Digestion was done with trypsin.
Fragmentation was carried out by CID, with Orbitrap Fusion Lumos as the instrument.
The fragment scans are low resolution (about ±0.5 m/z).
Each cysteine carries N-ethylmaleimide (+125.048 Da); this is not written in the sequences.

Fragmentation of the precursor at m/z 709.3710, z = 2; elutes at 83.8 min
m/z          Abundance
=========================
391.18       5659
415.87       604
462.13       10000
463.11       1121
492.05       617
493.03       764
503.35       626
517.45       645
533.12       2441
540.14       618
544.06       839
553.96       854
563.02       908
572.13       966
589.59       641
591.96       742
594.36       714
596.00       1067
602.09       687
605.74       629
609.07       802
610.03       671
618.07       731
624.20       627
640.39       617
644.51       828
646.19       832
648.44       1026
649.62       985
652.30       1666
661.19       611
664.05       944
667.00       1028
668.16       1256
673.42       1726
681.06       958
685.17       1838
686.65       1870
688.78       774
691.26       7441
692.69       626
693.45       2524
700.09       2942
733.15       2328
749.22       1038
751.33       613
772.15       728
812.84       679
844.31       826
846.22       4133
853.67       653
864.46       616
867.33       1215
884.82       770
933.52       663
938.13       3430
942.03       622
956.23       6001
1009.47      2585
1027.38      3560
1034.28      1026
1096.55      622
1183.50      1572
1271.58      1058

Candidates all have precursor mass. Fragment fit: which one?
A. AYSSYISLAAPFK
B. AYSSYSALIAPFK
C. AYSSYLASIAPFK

A: AYSSYISLAAPFK.

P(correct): 99%
Annotated peaks:
391.18	y3
462.13	y4
463.11	y4 isotope
533.12	y5
544.06	a5
553.96	b5-18
572.13	b5
646.19	y6
685.17	b6
700.09	precursor-18^2+
733.15	y7
772.15	b7
846.22	y8
867.33	b8-18
956.23	b9
1009.47	y9
1027.38	b10
1096.55	y10
1183.50	y11
1271.58	b12